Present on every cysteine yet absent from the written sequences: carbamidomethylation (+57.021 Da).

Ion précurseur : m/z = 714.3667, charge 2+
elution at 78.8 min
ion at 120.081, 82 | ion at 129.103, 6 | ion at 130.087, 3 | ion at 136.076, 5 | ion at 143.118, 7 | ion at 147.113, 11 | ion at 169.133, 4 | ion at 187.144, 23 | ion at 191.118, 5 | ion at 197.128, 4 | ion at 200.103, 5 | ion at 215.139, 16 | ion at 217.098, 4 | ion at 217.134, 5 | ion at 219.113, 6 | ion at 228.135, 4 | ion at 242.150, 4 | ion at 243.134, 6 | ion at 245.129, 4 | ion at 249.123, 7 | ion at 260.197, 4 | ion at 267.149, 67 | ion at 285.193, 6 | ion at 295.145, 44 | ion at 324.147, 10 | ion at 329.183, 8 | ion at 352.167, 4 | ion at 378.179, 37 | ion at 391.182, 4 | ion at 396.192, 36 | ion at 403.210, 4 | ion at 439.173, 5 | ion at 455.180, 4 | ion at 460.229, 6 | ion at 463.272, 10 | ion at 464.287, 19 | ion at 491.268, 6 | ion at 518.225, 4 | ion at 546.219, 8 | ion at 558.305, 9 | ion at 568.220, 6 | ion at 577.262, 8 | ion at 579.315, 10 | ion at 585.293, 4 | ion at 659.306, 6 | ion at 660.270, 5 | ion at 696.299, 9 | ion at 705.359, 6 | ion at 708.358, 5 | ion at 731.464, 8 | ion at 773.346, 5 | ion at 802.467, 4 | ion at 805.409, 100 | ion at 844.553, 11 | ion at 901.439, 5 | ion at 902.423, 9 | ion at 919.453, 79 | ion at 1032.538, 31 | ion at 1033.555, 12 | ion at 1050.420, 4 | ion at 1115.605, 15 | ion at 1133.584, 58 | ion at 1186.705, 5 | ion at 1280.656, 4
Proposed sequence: FFTINPEDGFIK
Certainty: firm, 99%
Other possibilities: n/a
Modifications: none
Molecular formula: C69H98N14O19
Calculated mass: 1426.7133 Da
Precursor mass error: +3.9 ppm
Organism: Mus musculus
Order not fixed by the main ion series: G9-F10
Fragment matches:
| m/z | ion |
|---|---|
| 120.081 | imm. F |
| 129.103 | y1-H2O |
| 130.087 | y1-NH3 |
| 147.113 | y1 |
| 187.144 | TI-CO internal |
| 197.128 | TI-H2O internal |
| 215.139 | TI internal |
| 228.135 | IN internal |
| 249.123 | FT internal |
| 260.197 | y2 |
| 267.149 | a2 |
| 295.145 | b2 |
| 329.183 | TIN internal |
| 378.179 | b3-H2O |
| 396.192 | b3 |
| 403.210 | y7++ |
| 460.229 | y8++ |
| 464.287 | y4 |
| 491.268 | b4-H2O |
| 546.219 | PEDGF internal |
| 579.315 | y5 |
| 659.306 | PEDGFI internal |
| 705.359 | precursor-H2O++ |
| 708.358 | y6 |
| 805.409 | y7 |
| 901.439 | y8-H2O |
| 902.423 | y8-NH3 |
| 919.453 | y8 |
| 1032.538 | y9 |
| 1133.584 | y10 |
| 1280.656 | y11 |
Another precursor seems to contribute: LEDNLLVLTVATK, charge 2, m/z 714.92; its peaks: b2 243.134, b5 585.293, y7 731.464, y8 844.553, y11 1186.705

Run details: This one is from Mus musculus. Sample details: material: primary myoblasts; genotype: floxed control (Tnf flox); time: 2 days differentiation; extract: nuclear protein fraction. Enzyme: trypsin. Precursors were fragmented using HCD; instrument: Orbitrap Exploris 480.